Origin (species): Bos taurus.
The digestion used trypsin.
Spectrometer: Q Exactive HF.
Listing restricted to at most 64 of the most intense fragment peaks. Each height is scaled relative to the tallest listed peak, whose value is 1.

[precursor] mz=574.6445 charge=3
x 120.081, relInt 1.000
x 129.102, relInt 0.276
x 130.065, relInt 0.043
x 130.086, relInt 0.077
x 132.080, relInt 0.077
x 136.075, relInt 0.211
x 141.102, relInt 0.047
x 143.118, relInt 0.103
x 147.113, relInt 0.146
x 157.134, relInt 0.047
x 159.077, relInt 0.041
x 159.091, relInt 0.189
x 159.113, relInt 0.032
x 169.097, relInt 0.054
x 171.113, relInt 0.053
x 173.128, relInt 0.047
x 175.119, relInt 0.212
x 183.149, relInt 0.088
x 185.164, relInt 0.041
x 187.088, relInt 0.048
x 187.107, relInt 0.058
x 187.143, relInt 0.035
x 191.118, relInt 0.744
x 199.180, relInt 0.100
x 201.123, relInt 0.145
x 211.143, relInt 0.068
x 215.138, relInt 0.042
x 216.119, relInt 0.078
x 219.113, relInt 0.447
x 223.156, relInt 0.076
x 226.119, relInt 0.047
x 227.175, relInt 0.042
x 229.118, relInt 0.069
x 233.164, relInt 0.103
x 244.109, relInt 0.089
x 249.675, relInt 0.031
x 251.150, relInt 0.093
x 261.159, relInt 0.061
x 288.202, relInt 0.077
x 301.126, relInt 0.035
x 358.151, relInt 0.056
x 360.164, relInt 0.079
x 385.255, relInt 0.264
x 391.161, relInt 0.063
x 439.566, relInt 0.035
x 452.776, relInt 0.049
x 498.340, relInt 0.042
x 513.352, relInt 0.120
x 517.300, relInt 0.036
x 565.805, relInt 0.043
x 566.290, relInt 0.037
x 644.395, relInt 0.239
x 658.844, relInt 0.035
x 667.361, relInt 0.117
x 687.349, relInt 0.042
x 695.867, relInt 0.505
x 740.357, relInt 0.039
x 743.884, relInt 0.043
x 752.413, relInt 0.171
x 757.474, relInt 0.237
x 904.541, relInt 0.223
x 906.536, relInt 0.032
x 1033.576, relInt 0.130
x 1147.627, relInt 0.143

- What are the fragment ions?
  175.119: y1 +R
288.202: y2 +I
385.255: y3 +P
513.352: y4 +K
644.395: y5 +M
757.474: y6 +I
904.541: y7 +F
452.776: y7++
1033.576: y8 +E
517.300: y8++
1147.627: y9 +N
667.361: y10++ +W
695.867: y11++ +G
752.413: y12++ +I
219.113: b2 +AF
565.805: y9-NH3++
658.844: y10-NH3++
687.349: y11-NH3++
191.118: a2
143.118: internal IG-CO
171.113: internal IG
183.149: internal PI-CO
211.143: internal PI
233.164: internal FI-CO
244.109: internal GW
261.159: internal FI
358.151: internal GWN
391.161: internal NEF
120.081: F immonium
159.091: W immonium

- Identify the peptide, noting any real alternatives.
    AFIGWNEFIMKPIR - very high

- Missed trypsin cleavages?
  No missed cleavages.